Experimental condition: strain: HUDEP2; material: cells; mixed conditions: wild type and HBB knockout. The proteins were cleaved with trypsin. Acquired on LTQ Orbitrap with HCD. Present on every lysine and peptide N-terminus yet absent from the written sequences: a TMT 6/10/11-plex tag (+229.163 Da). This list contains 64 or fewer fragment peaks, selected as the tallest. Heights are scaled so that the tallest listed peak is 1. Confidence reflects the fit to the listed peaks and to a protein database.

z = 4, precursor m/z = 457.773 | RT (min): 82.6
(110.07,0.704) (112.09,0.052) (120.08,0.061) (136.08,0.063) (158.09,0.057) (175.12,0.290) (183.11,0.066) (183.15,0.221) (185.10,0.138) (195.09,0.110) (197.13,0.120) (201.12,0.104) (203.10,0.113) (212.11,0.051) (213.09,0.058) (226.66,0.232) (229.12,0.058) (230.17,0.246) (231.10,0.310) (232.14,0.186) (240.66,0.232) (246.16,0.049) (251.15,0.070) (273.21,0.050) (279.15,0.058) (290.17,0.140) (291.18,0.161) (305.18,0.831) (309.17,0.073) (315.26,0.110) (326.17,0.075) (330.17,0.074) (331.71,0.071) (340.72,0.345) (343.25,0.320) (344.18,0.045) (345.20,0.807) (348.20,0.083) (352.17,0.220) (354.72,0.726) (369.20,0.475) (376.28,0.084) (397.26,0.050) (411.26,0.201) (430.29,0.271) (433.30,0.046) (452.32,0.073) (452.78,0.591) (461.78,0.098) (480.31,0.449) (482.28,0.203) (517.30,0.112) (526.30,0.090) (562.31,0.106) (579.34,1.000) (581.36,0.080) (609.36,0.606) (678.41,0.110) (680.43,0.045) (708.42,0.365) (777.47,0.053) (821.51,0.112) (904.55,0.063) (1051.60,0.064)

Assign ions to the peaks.
175.12: y1 +R, 232.14: y2 +G, 369.20: y3 +H, 185.10: y3(2+), 482.28: y4 +I, 579.34: y5 +P, 290.17: y5(2+), 678.41: y6 +V, 777.47: y7 +V, 343.25: b1 +L, 480.31: b2 +H, 240.66: b2(2+), 609.36: b3 +E, 305.18: b3(2+), 708.42: b4 +V, 354.72: b4(2+), 821.51: b5 +L, 411.26: b5(2+), 461.78: b6(2+) +T, 1051.60: b7 +E, 526.30: b7(2+), 158.09: y1-17, 352.17: y3-17, 562.31: y5-17, 904.55: b6-18, 452.78: b6-18(2+), 517.30: b7-18(2+), 315.26: a1, 452.32: a2, 581.36: a3, 680.43: a4, 195.09: internal-HG, 197.13: internal-VP, 201.12: internal-EV-28, 203.10: internal-TE-28, 213.09: internal-TE-18, 229.12: internal-EV, 231.10: internal-TE, 251.15: internal-IH, 326.17: internal-LTE-18, 330.17: internal-TEV, 344.18: internal-LTE, 348.20: internal-PIH, 110.07: imm. H, 112.09: imm. R-17, 230.17: cleaved tag

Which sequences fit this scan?
LHEVLTEVVPIHGR 99%